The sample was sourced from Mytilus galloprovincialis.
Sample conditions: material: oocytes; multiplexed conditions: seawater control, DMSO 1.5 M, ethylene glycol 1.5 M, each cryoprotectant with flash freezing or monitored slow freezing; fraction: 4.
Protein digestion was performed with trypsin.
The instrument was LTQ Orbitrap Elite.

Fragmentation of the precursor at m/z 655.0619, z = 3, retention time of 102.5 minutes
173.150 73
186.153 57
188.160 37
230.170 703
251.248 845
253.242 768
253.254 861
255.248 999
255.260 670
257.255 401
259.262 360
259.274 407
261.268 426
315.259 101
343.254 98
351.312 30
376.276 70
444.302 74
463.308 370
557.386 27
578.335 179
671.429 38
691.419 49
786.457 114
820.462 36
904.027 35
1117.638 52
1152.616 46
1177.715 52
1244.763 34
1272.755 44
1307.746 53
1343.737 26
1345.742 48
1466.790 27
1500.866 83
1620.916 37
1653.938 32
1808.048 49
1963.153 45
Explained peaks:
  230.17 intact tag
  315.26 a1
  343.25 b1
  376.28 y1
  444.30 b2
  463.31 y2
  557.39 b3
  578.34 y3
  671.43 b4
  691.42 y4
  786.46 b5
  820.46 y5
  1177.72 y6
  1244.76 a7
  1272.76 b7
  1500.87 b9
  1620.92 y10
Interpretation: [TMT6plex]-LTLNDK[TMT6plex]EIN[Deamidated]SK[TMT6plex], 0.99
Modifications: a TMT 6/10/11-plex tag on the N-terminus, a TMT 6/10/11-plex tag on K6, deamidation on N9 and a TMT 6/10/11-plex tag on K11; Chemical formula: C78[13C]12H154N17[15N]3O27; Monoisotopic mass: 1962.1606 Da; Explained intensity: 25%; Backbone bonds with an ion: 10 of 10; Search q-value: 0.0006; Source protein: VWFD domain-containing protein (MGAL_10B092382A, A0A8B6HNF8); Protein positions: 1335-1345; Precursor neutral mass: 1962.164 Da